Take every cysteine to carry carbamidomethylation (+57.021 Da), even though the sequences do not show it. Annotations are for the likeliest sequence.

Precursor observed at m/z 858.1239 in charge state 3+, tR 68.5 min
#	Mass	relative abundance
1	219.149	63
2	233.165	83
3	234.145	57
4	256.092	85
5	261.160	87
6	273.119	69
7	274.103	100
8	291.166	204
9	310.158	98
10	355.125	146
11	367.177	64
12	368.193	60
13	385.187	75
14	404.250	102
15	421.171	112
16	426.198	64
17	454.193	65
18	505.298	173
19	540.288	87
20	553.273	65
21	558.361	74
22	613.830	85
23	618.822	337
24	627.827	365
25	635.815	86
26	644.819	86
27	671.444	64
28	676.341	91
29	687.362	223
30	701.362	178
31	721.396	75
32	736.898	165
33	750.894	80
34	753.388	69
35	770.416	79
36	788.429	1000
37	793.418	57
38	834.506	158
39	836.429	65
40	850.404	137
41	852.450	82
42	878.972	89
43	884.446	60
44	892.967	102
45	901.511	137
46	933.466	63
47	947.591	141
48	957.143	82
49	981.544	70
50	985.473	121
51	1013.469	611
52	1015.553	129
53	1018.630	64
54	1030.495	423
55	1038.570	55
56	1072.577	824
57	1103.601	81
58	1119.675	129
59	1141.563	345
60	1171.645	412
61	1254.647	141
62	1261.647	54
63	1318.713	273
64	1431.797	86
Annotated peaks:
788.429  y7
1072.577  y10
1013.469  b9
1171.645  y11
627.827  b11^2
1141.563  b10
618.822  b11-H2O^2
1318.713  y12
291.166  y3
701.362  b12^2
505.298  y5
1254.647  b11
850.404  b8
901.511  y8
1015.553  y9
985.473  a9
421.171  b4
404.250  y4
892.967  b16^2
274.103  b3
676.341  b6
261.160  int. LF
1431.797  y13
256.092  b3-H2O
233.165  int. LF-CO
852.450  precursor-NH3^3
750.894  b13^2
770.416  y7-H2O
385.187  int. PWT
836.429  b15^2
367.177  int. PWT-H2O
234.145  y2
Ranking:
1. [+42.0106]-SSGFVRSSYKLFVGNLPWTIGSK 99%
Share of listed intensity explained: 68%; Bond coverage: 16 of 22; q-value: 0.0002; Precursor neutral mass: 2571.350 Da; Residues whose order the peaks leave open: S1-G3, V5-R6, P17-W18, S22-K23

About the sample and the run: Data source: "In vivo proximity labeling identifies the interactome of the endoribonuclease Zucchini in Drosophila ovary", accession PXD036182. In terms of species, the sample is from Drosophila melanogaster. Recorded for this sample: material: ovary; genotype: transgenic Zucchini-TurboID; treatment: bait: Zucchini-TurboID; extract: streptavidin-enriched biotinylated peptides. Digestion of the proteins employed trypsin. For these measurements the instrument was Orbitrap Eclipse and fragmentation was done by HCD.